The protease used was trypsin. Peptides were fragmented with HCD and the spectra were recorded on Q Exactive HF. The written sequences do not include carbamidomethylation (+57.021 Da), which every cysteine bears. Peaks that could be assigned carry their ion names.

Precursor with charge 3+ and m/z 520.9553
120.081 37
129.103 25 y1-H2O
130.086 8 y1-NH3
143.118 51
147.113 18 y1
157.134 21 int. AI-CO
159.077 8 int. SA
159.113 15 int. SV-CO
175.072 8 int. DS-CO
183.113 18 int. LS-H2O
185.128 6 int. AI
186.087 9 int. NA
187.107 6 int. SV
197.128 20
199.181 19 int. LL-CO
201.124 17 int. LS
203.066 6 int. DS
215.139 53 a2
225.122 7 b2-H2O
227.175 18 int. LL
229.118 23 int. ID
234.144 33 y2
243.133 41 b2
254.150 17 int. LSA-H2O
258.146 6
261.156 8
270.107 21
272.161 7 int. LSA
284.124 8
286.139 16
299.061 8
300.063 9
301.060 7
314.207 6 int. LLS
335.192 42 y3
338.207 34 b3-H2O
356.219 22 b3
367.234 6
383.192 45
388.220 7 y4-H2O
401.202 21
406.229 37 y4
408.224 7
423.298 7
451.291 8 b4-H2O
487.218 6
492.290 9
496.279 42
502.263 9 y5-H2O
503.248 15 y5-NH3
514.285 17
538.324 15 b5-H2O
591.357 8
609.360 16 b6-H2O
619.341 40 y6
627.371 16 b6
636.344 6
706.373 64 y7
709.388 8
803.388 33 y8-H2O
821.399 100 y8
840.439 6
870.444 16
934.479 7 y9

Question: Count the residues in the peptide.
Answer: Number of residues: 15.

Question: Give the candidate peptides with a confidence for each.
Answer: ELLLSAIDSVNATSK
Certainty: high, 99%
Also possible: -

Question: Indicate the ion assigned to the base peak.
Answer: At m/z 821.399 the ion is y8, which denotes the last 8 residues (DSVNATSK), charge 1+.

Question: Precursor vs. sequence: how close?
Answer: The calculated m/z is 520.9542, so the error is +2.2 ppm.

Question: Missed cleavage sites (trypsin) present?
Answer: Missed sites: 0.

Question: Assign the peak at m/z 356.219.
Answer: Assignment for m/z 356.219: b3, i.e. the first 3 residues (ELL), charge 1+.